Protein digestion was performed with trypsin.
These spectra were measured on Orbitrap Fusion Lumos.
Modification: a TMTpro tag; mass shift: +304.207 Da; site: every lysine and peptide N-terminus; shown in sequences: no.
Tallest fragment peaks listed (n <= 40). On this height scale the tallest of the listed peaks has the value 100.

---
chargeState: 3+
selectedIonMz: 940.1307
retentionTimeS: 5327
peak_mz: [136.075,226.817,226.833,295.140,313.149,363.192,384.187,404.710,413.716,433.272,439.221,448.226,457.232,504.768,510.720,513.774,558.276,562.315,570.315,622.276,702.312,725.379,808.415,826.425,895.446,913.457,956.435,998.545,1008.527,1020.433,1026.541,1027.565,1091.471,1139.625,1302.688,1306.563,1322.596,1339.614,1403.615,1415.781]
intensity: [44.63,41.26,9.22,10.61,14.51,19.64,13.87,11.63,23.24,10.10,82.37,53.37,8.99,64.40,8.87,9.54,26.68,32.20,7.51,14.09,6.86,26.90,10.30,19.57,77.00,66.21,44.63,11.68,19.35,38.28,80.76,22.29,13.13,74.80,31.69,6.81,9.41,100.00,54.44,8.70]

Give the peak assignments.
{"Y immonium": 136.075, "PSQ-H2O internal": 295.140, "PSQ internal": 313.149, "PSQA internal": 384.187, "b1": 433.272, "y3-H2O": 457.232, "y7++": 510.720, "y4-CH4SO": 558.276, "b2": 562.315, "y4": 622.276, "y11++": 702.312, "b3": 725.379, "b4-H2O": 808.415, "b4": 826.425, "b5-H2O": 895.446, "b5": 913.457, "y7-CH4SO": 956.435, "a6": 998.545, "b6-H2O": 1008.527, "y7": 1020.433, "b6": 1026.541, "y8": 1091.471, "b7": 1139.625, "b8": 1302.688, "y10": 1306.563, "y11-CH4SO": 1339.614, "y11": 1403.615, "b9": 1415.781}

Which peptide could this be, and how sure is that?
- QEYTSLLYIPSQAPWDM(ox)WNR, probability 99%

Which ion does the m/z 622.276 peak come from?
Assignment for m/z 622.276: y4, i.e. the last 4 residues (MWNR), charge 1+.

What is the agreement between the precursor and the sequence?
The calculated m/z comes out at 940.1325, for an error of -1.9 ppm.

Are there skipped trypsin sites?
None were missed.